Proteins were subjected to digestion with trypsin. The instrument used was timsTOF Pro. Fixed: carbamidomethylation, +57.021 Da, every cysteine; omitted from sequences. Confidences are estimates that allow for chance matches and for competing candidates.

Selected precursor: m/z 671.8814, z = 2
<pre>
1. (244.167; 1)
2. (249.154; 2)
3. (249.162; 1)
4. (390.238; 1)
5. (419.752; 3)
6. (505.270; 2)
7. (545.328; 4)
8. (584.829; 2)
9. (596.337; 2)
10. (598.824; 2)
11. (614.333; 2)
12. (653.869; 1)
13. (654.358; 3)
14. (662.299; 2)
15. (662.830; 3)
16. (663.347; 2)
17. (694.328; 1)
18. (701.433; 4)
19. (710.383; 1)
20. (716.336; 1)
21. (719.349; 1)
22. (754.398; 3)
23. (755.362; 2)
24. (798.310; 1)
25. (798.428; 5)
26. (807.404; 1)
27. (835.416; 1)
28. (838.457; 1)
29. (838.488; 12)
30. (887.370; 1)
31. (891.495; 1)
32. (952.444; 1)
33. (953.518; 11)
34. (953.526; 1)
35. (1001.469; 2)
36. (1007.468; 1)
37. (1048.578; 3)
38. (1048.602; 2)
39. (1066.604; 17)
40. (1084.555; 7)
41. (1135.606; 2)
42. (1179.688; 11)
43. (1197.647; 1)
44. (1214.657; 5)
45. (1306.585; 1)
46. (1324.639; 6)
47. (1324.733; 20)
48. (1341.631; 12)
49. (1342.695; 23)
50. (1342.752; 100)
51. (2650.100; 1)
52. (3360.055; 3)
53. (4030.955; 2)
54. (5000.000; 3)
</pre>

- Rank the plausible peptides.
  YLLDHRPTSLK
Estimated probability: 99%

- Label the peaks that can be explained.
  545.328 [y5]; 701.433 [y6]; 838.488 [y7]; 419.752 [y7²⁺]; 953.518 [y8]; 1066.604 [y9]; 1179.688 [y10]; 390.238 [b3]; 505.270 [b4]; 798.428 [b6]; 598.824 [b10²⁺]; 1048.578 [y9-H2O]; 249.162 [a2]; 1342.752 [parent]

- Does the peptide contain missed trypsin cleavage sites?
  No missed cleavages.

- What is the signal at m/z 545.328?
  The peak at m/z 545.328 is assigned to y5, which represents the last 5 residues (PTSLK), charge 1+.

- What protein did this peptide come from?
  Uncharacterized protein (IZO911_LOCUS14469, A0A818ZIJ7, Adineta steineri), residues 145 to 155; it is shared, with other genes numbering 5.